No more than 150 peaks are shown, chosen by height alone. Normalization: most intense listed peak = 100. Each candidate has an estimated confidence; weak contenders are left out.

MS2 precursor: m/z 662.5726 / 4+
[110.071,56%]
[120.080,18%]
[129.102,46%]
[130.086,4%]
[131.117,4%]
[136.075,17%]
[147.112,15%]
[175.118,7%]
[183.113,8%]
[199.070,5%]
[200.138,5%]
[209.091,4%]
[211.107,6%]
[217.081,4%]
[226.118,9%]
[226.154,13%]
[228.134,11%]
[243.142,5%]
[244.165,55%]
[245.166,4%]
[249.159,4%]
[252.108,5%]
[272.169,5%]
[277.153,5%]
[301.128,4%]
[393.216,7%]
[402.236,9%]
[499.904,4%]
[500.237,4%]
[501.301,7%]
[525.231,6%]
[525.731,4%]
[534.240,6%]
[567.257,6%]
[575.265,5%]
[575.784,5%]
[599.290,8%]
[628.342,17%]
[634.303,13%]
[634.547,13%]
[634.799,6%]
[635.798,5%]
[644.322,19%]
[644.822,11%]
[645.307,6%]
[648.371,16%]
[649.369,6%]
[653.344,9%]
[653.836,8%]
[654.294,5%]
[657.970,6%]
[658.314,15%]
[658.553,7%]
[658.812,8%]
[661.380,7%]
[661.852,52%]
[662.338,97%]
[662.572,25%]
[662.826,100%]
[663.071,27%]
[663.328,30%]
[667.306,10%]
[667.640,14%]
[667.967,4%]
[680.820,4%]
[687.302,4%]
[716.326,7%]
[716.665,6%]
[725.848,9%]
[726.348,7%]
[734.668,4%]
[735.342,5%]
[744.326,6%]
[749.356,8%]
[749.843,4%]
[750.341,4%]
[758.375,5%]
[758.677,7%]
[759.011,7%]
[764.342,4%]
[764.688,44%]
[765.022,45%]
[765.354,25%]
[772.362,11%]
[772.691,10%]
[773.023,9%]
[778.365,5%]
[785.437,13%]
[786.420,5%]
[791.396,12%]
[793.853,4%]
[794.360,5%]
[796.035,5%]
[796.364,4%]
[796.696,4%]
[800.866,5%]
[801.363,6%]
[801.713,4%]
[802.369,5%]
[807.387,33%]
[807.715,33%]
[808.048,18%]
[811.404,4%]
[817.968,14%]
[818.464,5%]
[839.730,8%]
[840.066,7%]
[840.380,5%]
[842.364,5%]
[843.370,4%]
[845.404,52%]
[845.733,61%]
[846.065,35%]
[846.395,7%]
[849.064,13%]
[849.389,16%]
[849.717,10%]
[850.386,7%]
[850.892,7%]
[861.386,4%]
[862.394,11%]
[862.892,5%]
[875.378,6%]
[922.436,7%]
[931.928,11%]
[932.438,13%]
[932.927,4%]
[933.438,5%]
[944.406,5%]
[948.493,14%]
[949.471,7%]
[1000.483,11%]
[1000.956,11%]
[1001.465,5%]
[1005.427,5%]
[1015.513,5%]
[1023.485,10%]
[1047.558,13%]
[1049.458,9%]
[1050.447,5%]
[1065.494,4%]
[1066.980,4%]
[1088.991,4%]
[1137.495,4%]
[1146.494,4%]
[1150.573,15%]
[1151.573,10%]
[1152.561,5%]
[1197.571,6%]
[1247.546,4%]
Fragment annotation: 147.112 y1+ | 244.165 y2+ | 402.236 y4+ | 501.301 y5+ | 648.371 y6+ | 785.437 y7+ | 393.216 y7++ | 948.493 y8+ | 1047.558 y9+ | 1150.573 y10+ | 575.784 y10++ | 644.322 y11++ | 725.848 y12++ | 862.394 y15++ | 575.265 y15+++ | 764.688 y20+++ | 807.387 y21+++ | 845.404 y22+++ | 634.303 y22++++ | 228.134 b2+ | 1197.571 b11+ | 599.290 b11++ | 680.820 b12++ | 749.356 b13++ | 499.904 b13+++ | 800.866 b14++ | 534.240 b14+++ | 567.257 b15+++ | 931.928 b16++ | 667.306 b17+++ | 716.326 b18+++ | 778.365 b20+++ | 129.102 y1-H2O+ | 130.086 y1-NH3+ | 226.154 y2-H2O+ | 1088.991 y19-H2O++ | 211.107 b2-NH3+ | 1065.494 b18-NH3++ | 200.138 a2+ | 658.314 parent-NH3++++ | 662.572 parent++++ | 301.128 internal YH | 110.071 imm H | 120.080 imm F | 136.075 imm Y | 245.166 y2+ M+1 | 500.237 b13+++ M+1 | 644.822 y11++ M+1 | 649.369 y6+ M+1 | 667.640 b17+++ M+1 | 716.665 b18+++ M+1 | 726.348 y12++ M+1 | 765.022 y20+++ M+1 | 765.354 y20+++ M+2 | 801.363 b14++ M+1 | 807.715 y21+++ M+1 | 808.048 y21+++ M+2 | 845.733 y22+++ M+1 | 846.065 y22+++ M+2 | 846.395 y22+++ M+3 | 862.892 y15++ M+1 | 932.438 b16++ M+1 | 1151.573 y10+ M+1
Putative peptide: INKPRAEDSGEYHCVYHFVSAPK (confidence 99%)
Elemental formula: C118H175N33O35S
Calculated monoisotopic mass: 2646.2649 Da
Error: -1.4 ppm
Stretches of unproven order: P4-D8, S9-E11

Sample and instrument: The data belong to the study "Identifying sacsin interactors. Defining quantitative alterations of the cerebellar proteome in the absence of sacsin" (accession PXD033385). The study's record names Homo sapiens and Mus musculus. Sample conditions: strain: C57BL/6; material: cerebellum; genotype: wild type; extract: whole tissue lysate (8 M urea); method: Orbitrap Exploris 480. Digestion was done with trypsin. Fragmentation used: HCD.